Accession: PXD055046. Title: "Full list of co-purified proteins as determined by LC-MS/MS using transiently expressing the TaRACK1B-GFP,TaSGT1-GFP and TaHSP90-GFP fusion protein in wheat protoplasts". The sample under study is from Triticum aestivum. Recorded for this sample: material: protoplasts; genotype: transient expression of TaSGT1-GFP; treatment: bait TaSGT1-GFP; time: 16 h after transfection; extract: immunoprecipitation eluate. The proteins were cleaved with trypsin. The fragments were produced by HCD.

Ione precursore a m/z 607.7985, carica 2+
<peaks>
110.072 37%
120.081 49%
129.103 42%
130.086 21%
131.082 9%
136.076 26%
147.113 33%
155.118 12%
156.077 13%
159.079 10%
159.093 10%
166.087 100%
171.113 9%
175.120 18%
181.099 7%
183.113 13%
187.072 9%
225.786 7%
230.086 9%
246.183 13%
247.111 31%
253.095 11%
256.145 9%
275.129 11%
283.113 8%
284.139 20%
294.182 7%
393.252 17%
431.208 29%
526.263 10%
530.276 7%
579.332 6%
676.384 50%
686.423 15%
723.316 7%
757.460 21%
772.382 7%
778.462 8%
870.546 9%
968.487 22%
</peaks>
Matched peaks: 147.113 [y1] | 246.183 [y2] | 393.252 [y3] | 579.332 [y4] | 676.384 [y5] | 968.487 [y7] | 247.111 [b2] | 129.103 [y1-H2O] | 130.086 [y1-NH3] | 183.113 [b2-CH4SO] | 431.208 [int PWF] | 530.276 [int PWFV] | 120.081 [imm F] | 136.076 [imm Y] | 159.093 [imm W]
Peptide call: VM[Oxidation]YEPWFVK [99%]
PTMs: oxidation on M2
Precursor error: -1.4 ppm
Explained intensity: 49%
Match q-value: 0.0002
Neutral mass: 1213.582 Da